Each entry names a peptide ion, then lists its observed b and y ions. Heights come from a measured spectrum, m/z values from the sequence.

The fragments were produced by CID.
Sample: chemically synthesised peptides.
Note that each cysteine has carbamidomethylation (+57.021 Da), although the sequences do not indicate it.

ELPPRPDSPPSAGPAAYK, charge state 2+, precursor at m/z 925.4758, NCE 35
804.412  999 "y(16) 2+"
1045.531  888 "y(11)"
805.420  775 "b(7)"
861.446  382 "y(9)"
860.954  324 "y(17) 2+"
892.452  300 "b(8)"
958.499  148 "y(10)"
606.325  122 "y(6)"
1244.627  110 "b(12)"
852.423  106 "b(17) 2+"
770.891  102 "b(16) 2+"
1257.611  93 "y(13)"
677.362  90 "y(7)"
1540.775  86 "b(16)"
1301.648  86 "b(13)"
549.303  62 "y(5)"
1173.590  55 "b(11)"
310.176  55 "y(2)"
1469.738  50 "b(15)"
381.213  39 "y(3)"
1510.765  38 "y(15)"
593.341  38 "b(5)"
1703.839  34 "b(17)"
735.373  33 "b(15) 2+"
1607.818  32 "y(16)"
1160.558  32 "y(12)"
764.394  31 "y(8)"
707.360  25 "y(14) 2+"
651.328  23 "b(13) 2+"
989.505  20 "b(9)"
495.256  16 "b(9) 2+"
523.269  13 "y(11) 2+"
629.309  11 "y(13) 2+"
437.239  10 "b(4)"
690.393  10 "b(6)"
452.250  10 "y(4)"
340.187  9 "b(3)"
543.783  9 "b(10) 2+"
1086.558  9 "b(10)"
587.299  7 "b(11) 2+"
1398.701  6 "b(14)"
1413.712  6 "y(14)"
431.227  4 "y(9) 2+"
479.753  1 "y(10) 2+"

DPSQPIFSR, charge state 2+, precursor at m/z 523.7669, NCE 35
619.356  999 "y(5)"
428.178  302 "b(4)"
409.219  156 "y(3)"
747.415  81 "y(6)"
834.447  78 "y(7)"
466.253  72 "y(8) 2+"
300.119  57 "b(3)"
213.087  47 "b(2)"
417.727  37 "y(7) 2+"
262.151  32 "y(2)"
638.314  32 "b(6)"
310.182  32 "y(5) 2+"
785.383  22 "b(7)"
374.211  11 "y(6) 2+"
175.119  7 "y(1)"
872.415  6 "b(8)"
261.655  1 "y(4) 2+"
931.500  1 "y(8)"

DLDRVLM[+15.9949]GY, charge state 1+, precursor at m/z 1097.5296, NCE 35
982.503  999 "y(8)"
754.392  639 "y(6)"
916.456  165 "b(8)"
500.246  108 "b(4)"
712.399  90 "b(6)"
859.434  54 "b(7)"
599.315  49 "b(5)"
869.419  46 "y(7)"
499.222  30 "y(4)"
598.291  20 "y(5)"
344.145  7 "b(3)"
386.138  6 "y(3)"

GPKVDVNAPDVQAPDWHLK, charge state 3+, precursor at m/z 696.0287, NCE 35
795.407  999 "y(14) 2+"
795.415  999 "y(6)"
653.333  511 "y(11) 2+"
866.452  440 "y(7)"
781.420  362 "b(8)"
994.510  290 "y(8)"
646.336  268 "b(13) 2+"
547.293  184 "y(9) 2+"
970.487  164 "b(18) 2+"
993.500  160 "b(10)"
398.211  146 "y(6) 2+"
596.340  138 "b(6)"
583.335  135 "y(4)"
433.730  134 "y(7) 2+"
497.254  125 "b(10) 2+"
497.272  125 "b(5)"
610.817  113 "b(12) 2+"
902.455  92 "y(16) 2+"
852.921  85 "y(15) 2+"
1093.579  75 "y(9)"
710.383  75 "b(7)"
913.945  63 "b(17) 2+"
1092.568  63 "b(11)"
546.788  62 "b(11) 2+"
1220.627  56 "b(12)"
1305.659  53 "y(11)"
752.376  49 "b(15) 2+"
382.245  49 "b(4)"
1291.664  49 "b(13)"
355.695  48 "b(7) 2+"
604.807  38 "y(10) 2+"
397.256  36 "y(3)"
1208.606  34 "y(10)"
688.852  33 "y(12) 2+"
878.473  33 "b(9)"
283.176  30 "b(3)"
745.873  29 "y(13) 2+"
966.502  28 "y(17) 2+"
391.214  24 "b(8) 2+"
260.197  23 "y(2)"
845.415  22 "b(16) 2+"
298.674  6 "b(6) 2+"
249.140  5 "b(5) 2+"
1376.696  4 "y(12)"
292.171  3 "y(4) 2+"
1015.029  2 "y(18) 2+"

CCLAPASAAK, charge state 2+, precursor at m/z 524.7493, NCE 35
544.309  999 "y(6)"
728.430  915 "y(8)"
615.346  864 "y(7)"
434.153  481 "b(3)"
321.069  347 "b(2)"
505.190  340 "b(4)"
902.386  42 "b(9)"
376.219  36 "y(4)"
888.461  34 "y(9)"
444.734  28 "y(9) 2+"
218.150  27 "y(2)"
831.349  26 "b(8)"
447.256  22 "y(5)"
289.187  21 "y(3)"
673.280  15 "b(6)"
760.312  13 "b(7)"
272.658  9 "y(6) 2+"
308.177  6 "y(7) 2+"
602.242  5 "b(5)"
364.719  3 "y(8) 2+"
224.132  1 "y(5) 2+"
147.113  1 "y(1)"

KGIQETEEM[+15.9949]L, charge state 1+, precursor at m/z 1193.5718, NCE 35
915.442  999 "b(8)"
1062.477  475 "b(9)"
786.399  408 "b(7)"
657.357  133 "b(6)"
556.309  132 "b(5)"
1065.477  110 "y(9)"
895.371  82 "y(7)"
638.270  33 "y(5)"
1008.455  27 "y(8)"
767.313  22 "y(6)"
427.266  19 "b(4)"
408.180  17 "y(3)"
537.222  13 "y(4)"

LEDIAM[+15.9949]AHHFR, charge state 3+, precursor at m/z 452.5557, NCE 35
557.267  999 "y(9) 2+"
621.788  187 "y(10) 2+"
243.134  184 "b(2)"
517.740  67 "b(9) 2+"
358.161  59 "b(3)"
175.119  37 "y(1)"
407.693  18 "y(6) 2+"
459.246  15 "y(3)"
591.274  15 "b(10) 2+"
322.187  12 "y(2)"
596.305  12 "y(4)"
471.245  10 "b(4)"
230.127  10 "y(3) 2+"
667.342  8 "y(5)"
334.175  7 "y(5) 2+"
689.317  7 "b(6)"
542.282  6 "b(5)"
760.355  4 "b(7)"
885.415  2 "y(7)"
814.378  2 "y(6)"
897.413  1 "b(8)"
161.597  1 "y(2) 2+"

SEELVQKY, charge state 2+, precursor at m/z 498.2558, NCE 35
814.430  999 "b(7)"
779.430  991 "y(6)"
537.303  641 "y(4)"
686.336  619 "b(6)"
438.235  604 "y(3)"
558.277  596 "b(5)"
310.176  524 "y(2)"
459.209  488 "b(4)"
217.082  465 "b(2)"
182.081  446 "y(1)"
650.387  406 "y(5)"
407.719  311 "b(7) 2+"
346.124  293 "b(3)"
390.219  33 "y(6) 2+"
454.740  30 "y(7) 2+"
908.472  7 "y(7)"
269.155  1 "y(4) 2+"

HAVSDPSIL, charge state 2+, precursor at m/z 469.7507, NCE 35
395.204  999 "b(4)"
404.203  566 "b(8) 2+"
807.400  188 "b(8)"
694.315  99 "b(7)"
510.231  37 "b(5)"
429.271  26 "y(4)"
245.186  26 "y(2)"
607.283  7 "b(6)"
347.661  5 "b(7) 2+"
332.218  4 "y(3)"
544.298  3 "y(5)"
631.330  2 "y(6)"
209.103  2 "b(2)"
304.145  2 "b(6) 2+"
308.172  2 "b(3)"
132.102  1 "y(1)"
730.398  1 "y(7)"
198.106  1 "b(4) 2+"
801.435  1 "y(8)"

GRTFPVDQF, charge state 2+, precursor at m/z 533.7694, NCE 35
451.230  999 "b(8) 2+"
901.453  407 "b(8)"
462.246  391 "b(4)"
605.293  308 "y(5)"
658.367  286 "b(6)"
773.394  187 "b(7)"
505.259  174 "y(8) 2+"
387.201  163 "b(7) 2+"
409.172  152 "y(3)"
166.086  134 "y(1)"
294.145  93 "y(2)"
315.178  24 "b(3)"
559.299  17 "b(5)"
508.240  13 "y(4)"
214.130  12 "b(2)"
280.153  11 "b(5) 2+"
752.361  10 "y(6)"
853.409  10 "y(7)"

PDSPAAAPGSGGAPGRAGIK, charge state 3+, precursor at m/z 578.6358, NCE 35
717.894  999 "y(17) 2+"
761.410  847 "y(18) 2+"
562.812  667 "y(13) 2+"
633.849  376 "y(15) 2+"
598.331  342 "y(14) 2+"
669.368  263 "y(16) 2+"
818.924  231 "y(19) 2+"
300.119  176 "b(3)"
213.087  131 "b(2)"
698.431  119 "y(7)"
610.283  58 "b(7)"
349.719  56 "y(7) 2+"
1124.617  39 "y(13)"
539.246  37 "b(6)"
794.397  30 "b(19) 2+"
468.209  22 "b(5)"
737.855  19 "b(18) 2+"
485.775  16 "y(11) 2+"
301.193  13 "y(6) 2+"
1036.469  13 "b(13)"
413.748  12 "y(9) 2+"
883.511  9 "y(10)"
514.286  9 "y(12) 2+"
965.432  9 "b(12)"
442.259  9 "y(10) 2+"
826.489  8 "y(9)"
385.238  6 "y(8) 2+"
601.378  5 "y(6)"
544.357  5 "y(5)"
397.172  4 "b(4)"
970.543  4 "y(11)"
707.336  3 "b(8)"
388.255  3 "y(4)"
769.468  3 "y(8)"
1266.691  3 "y(15)"
1195.654  3 "y(14)"
673.826  3 "b(16) 2+"
709.345  2 "b(17) 2+"
764.357  2 "b(9)"
1027.564  2 "y(12)"
851.389  1 "b(10)"
908.411  1 "b(11)"
317.218  1 "y(3)"

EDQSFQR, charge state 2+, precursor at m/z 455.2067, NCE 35
303.178  999 "y(2)"
537.278  886 "y(4)"
450.246  728 "y(3)"
175.119  500 "y(1)"
665.337  211 "y(5)"
373.135  123 "b(3)"
390.685  108 "y(6) 2+"
735.294  95 "b(6)"
245.077  76 "b(2)"
607.236  70 "b(5)"
780.363  51 "y(6)"
269.143  25 "y(4) 2+"

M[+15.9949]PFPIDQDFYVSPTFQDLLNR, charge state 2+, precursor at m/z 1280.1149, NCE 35
1103.584  999 "y(9)"
1190.616  509 "y(10)"
1158.071  320 "y(19) 2+"
1599.817  297 "y(13)"
1289.685  277 "y(11)"
1452.748  208 "y(12)"
1084.537  189 "y(18) 2+"
1842.902  178 "y(15)"
1957.929  174 "y(16)"
1456.645  172 "b(12)"
1714.844  135 "y(14)"
960.413  102 "b(8)"
905.484  81 "y(7)"
1206.597  66 "y(20) 2+"
1369.613  61 "b(11)"
717.328  57 "b(6)"
630.357  56 "y(5)"
845.386  49 "b(7)"
758.416  44 "y(6)"
392.164  35 "b(3)"
1107.482  32 "b(9)"
1801.814  29 "b(15)"
602.301  27 "b(5)"
515.330  27 "y(4)"
800.412  25 "y(13) 2+"
1654.746  17 "b(14)"
1929.873  16 "b(16)"
1006.532  15 "y(8)"